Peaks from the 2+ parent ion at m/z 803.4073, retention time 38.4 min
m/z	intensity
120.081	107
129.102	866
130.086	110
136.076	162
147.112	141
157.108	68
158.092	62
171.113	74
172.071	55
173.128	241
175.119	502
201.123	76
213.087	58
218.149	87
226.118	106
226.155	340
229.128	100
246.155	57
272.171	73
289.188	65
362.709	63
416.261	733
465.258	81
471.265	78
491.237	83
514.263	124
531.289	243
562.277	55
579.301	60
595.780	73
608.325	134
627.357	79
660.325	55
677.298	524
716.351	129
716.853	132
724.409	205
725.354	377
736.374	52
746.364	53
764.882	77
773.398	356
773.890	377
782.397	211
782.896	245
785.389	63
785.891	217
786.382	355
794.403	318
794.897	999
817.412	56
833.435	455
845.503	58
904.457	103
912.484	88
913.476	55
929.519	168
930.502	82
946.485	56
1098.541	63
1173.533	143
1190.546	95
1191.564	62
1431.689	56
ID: NGYRADLREDAVAR
Posterior probability: 95%
Modified residues: none | Chemical formula: C66H108N24O23 | Monoisotopic mass: 1604.8019 Da | Error: -1.2 ppm | Explained intensity: 46% | Observed mass: 1604.800 Da | Order taken from the database: N1-G2, Y3-R4, L7-R8, A11-V12
Annotation:
175.119: y1
246.155: y2
416.261: y4
531.289: y5
660.325: y6
929.519: y8
465.258: y8++
172.071: b2
491.237: b4
562.277: b5
677.298: b6
946.485: b8
1190.546: b10
595.780: b10++
1431.689: b13
716.351: b13++
157.108: y1-H2O
158.092: y1-NH3
229.128: y2-NH3
514.263: y5-NH3
912.484: y8-NH3
1098.541: y10-NH3
1173.533: b10-NH3
794.403: p-H2O++
794.897: p-NH3++
171.113: internal-AV
136.076: Y immonium
716.853: b13++ isotope

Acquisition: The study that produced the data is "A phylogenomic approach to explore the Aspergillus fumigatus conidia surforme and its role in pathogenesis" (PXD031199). Trypsin shaving of 1e9 conidia for 5 min at 37 C, filtered, acidified, dried; nanoLC (C18, 90 min gradient) on Q Exactive HF, Top15 DDA, positive mode. Sample details: material: conidial surface peptides (trypsin shaving); medium: potato dextrose agar. Enzyme: trypsin. Note that the instrument was Q Exactive HF.